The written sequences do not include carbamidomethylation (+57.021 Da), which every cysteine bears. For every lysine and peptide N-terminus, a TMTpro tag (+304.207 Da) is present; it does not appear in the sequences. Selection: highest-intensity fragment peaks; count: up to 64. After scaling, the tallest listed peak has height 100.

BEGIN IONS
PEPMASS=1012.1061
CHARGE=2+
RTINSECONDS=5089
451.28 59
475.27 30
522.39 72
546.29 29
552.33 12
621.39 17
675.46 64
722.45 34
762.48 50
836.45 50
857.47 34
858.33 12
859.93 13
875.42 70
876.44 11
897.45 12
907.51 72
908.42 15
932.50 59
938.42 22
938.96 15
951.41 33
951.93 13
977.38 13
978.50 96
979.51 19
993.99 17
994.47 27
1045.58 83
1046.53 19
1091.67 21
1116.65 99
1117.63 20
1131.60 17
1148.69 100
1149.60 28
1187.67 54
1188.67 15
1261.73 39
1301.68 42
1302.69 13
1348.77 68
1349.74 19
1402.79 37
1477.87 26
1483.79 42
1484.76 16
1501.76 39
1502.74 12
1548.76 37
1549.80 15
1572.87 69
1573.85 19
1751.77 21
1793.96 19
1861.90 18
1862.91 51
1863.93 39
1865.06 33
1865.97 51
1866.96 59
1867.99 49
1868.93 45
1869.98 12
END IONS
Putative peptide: GLAESLGLAANTVAK (99%)
Mods: only the fixed ones
Monoisotopic mass: 2022.1970 Da
Precursor error: +0.3 ppm
Matched intensity: 75%
Backbone bonds with an ion: 13 of 14
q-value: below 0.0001
Source protein: Transcriptional regulator, GntR family (KY5_1603c, A0A291Q4H2)
Residues: 43-57
Precursor neutral mass: 2022.198 Da
Annotation:
| m/z | ion |
|---|---|
| 451.28 | y1 |
| 475.27 | b2 |
| 522.39 | y2 |
| 546.29 | b3 |
| 621.39 | y3 |
| 675.46 | b4 |
| 722.45 | y4 |
| 762.48 | b5 |
| 836.45 | y5 |
| 857.47 | b6-18 |
| 858.33 | b6-18 13C |
| 875.42 | b6 |
| 876.44 | b6 13C |
| 907.51 | y6 |
| 908.42 | y6 13C |
| 932.50 | b7 |
| 978.50 | y7 |
| 979.51 | y7 13C |
| 1045.58 | b8 |
| 1046.53 | b8 13C |
| 1091.67 | y8 |
| 1116.65 | b9 |
| 1117.63 | b9 13C |
| 1131.60 | y9-17 |
| 1148.69 | y9 |
| 1149.60 | y9 13C |
| 1187.67 | b10 |
| 1188.67 | b10 13C |
| 1261.73 | y10 |
| 1301.68 | b11 |
| 1302.69 | b11 13C |
| 1348.77 | y11 |
| 1349.74 | y11 13C |
| 1402.79 | b12 |
| 1477.87 | y12 |
| 1483.79 | b13-18 |
| 1501.76 | b13 |
| 1502.74 | b13 13C |
| 1548.76 | y13 |
| 1549.80 | y13 13C |
| 1572.87 | b14 |
| 1573.85 | b14 13C |

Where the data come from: Taxonomy: Streptomyces formicae. Enzyme: trypsin. Tandem mass spectra were obtained on Orbitrap Eclipse by means of CID fragmentation. Fragment masses are of low resolution, good to about 0.5 m/z.